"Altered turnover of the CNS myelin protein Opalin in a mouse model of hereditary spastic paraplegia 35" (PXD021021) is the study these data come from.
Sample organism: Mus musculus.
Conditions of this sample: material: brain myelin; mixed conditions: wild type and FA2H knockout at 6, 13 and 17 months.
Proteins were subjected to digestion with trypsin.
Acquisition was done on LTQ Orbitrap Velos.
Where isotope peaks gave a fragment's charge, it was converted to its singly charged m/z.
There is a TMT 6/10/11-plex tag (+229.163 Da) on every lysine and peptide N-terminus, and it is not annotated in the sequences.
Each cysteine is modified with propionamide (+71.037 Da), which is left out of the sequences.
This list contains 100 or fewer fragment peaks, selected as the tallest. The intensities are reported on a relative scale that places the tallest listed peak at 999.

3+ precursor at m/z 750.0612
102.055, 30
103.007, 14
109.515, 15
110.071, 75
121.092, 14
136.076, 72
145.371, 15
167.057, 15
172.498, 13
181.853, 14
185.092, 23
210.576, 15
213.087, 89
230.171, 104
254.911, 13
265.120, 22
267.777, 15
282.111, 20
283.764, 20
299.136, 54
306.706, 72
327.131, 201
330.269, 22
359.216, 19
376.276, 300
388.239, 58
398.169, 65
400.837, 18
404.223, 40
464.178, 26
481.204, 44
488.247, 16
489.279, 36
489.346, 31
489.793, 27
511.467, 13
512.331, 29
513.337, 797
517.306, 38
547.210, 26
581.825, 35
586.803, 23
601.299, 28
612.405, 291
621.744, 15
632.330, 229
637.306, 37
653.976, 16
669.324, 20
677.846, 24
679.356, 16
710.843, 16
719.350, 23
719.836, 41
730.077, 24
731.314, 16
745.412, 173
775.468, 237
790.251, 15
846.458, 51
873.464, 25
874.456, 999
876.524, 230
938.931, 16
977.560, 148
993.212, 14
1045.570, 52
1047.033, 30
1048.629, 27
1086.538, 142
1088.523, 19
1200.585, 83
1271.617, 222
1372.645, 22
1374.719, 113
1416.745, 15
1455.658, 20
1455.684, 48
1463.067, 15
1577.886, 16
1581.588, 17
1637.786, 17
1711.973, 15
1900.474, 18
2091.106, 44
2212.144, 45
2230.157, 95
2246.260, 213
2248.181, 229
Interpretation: CIDLEPDNATTYVHK - confident
Error: +0.3 ppm | Bond coverage: 13 of 14 | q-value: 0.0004 | Stretches of unproven order: P6-D7
Peak labels: b5 874.456 | y2 513.337 | y1 376.276 | y3 612.405 | y4 775.468 | y5 876.524 | b3 632.330 | prec 2248.181 | b9 1271.617 | int(PDN) 327.131 | b4 745.412 | y6 977.560 | b7 1086.538 | y10 1374.719 | tag ion 230.171 | int(PD) 213.087 | b8 1200.585 | imm(H) 110.071 | imm(Y) 136.076 | y3++ 306.706 | int(PDNA) 398.169 | y4++ 388.239 | a5 846.458 | b1 404.223 | b2 517.306 | y8++ 581.825 | imm(E) 102.055 | int(PD-CO) 185.092 | int(TY) 265.120 | y10-NH3++ 679.356